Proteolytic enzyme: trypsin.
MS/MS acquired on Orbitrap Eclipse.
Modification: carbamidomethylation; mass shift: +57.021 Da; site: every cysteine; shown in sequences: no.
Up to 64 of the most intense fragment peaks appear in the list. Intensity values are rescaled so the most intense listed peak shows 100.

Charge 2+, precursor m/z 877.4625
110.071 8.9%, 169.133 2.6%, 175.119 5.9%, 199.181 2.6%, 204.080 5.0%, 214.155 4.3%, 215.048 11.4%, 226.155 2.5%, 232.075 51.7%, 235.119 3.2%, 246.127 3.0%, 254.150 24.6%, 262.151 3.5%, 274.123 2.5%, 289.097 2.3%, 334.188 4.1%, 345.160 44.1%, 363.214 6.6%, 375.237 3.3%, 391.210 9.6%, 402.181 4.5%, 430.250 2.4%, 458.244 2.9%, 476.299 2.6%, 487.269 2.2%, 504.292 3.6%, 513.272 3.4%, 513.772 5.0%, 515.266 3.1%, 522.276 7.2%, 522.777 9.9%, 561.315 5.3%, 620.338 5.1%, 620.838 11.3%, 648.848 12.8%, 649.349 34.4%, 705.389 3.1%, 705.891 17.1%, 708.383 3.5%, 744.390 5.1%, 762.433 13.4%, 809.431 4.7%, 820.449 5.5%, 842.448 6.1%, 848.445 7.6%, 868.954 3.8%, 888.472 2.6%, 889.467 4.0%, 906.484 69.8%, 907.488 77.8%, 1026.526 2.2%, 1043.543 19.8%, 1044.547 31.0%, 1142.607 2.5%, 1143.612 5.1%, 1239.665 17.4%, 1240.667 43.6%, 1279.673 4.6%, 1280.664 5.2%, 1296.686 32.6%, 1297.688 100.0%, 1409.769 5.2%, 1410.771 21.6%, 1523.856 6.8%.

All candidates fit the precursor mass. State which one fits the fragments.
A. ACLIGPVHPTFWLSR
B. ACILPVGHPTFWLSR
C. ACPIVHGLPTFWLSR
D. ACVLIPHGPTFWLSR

Best fit: A

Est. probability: 0.99
Fragment assignments:
907.488 y7 M+1
906.484 y7
232.075 b2
345.160 b3
1296.686 y11
254.150 GPV internal
1043.543 y8
1239.665 y10
648.848 y11++
391.210 GPVH internal
110.071 imm(H)
848.445 b8
522.276 y8++
175.119 y1
820.449 a8
561.315 y4
1409.769 y12
620.338 y10++
204.080 a2
809.431 y6
334.188 PVH internal
868.954 parent-NH3++
262.151 y2
708.383 y5
513.272 y8-H2O++
375.237 y3
235.119 HP internal
705.389 y12++
515.266 b5
246.127 CL-CO internal
458.244 b4
888.472 y7-H2O
1142.607 y9
274.123 CL internal
430.250 a4
1026.526 y8-NH3
487.269 a5